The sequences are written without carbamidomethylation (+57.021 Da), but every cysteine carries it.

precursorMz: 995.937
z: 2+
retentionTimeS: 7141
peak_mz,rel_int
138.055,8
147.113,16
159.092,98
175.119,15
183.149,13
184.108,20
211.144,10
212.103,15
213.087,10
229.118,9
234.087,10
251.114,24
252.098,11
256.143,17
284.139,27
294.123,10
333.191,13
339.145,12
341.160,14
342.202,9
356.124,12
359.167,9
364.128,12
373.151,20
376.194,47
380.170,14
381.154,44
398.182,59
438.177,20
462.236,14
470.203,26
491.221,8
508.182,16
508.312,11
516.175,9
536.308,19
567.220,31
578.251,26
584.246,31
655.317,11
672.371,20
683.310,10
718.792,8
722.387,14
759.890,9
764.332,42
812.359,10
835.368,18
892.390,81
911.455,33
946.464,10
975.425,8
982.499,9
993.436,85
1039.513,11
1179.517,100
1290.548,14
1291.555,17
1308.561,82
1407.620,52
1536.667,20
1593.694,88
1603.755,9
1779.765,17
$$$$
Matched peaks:
y1	175.119
y3	376.194
y4	491.221
y5	578.251
y6	764.332
y7	835.368
y8	892.390
y9	993.436
y10	1179.517
y11	1308.561
y12	1407.620
y13	1536.667
y14	1593.694
y15	1779.765
b2	212.103
b3	398.182
b5	584.246
b6	683.310
b7	812.359
y3-17	359.167
y9-18	975.425
y11-18	1290.548
b3-18	380.170
b3-17	381.154
b4-17	438.177
b5-17	567.220
a2	184.108
a6	655.317
internal-EV	229.118
internal-PW-28	256.143
internal-PW	284.139
internal-PWG	341.160
internal-WGE	373.151
internal-PWGE	470.203
immonium W	159.092
y11-18 13C	1291.555
Peptide: NPWGEVEWTGAWSDNSR
Reliability: near certain
Alternatives: none close
PTMs: none
Elemental formula: C88H119N25O29
Intensity explained: 77%
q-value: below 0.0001
Source protein: Calpain-1 catalytic subunit (capn1, A0A8C4HFM4)
Position in protein: 292-308
Taxon: Dicentrarchus labrax
Observed mass: 1989.859 Da

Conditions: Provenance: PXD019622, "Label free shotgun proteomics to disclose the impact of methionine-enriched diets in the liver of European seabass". The sample comes from Dicentrarchus labrax. Conditions of this sample: material: liver; time: 85 days of feeding. The digesting enzyme was trypsin. The peptides were measured on Q Exactive.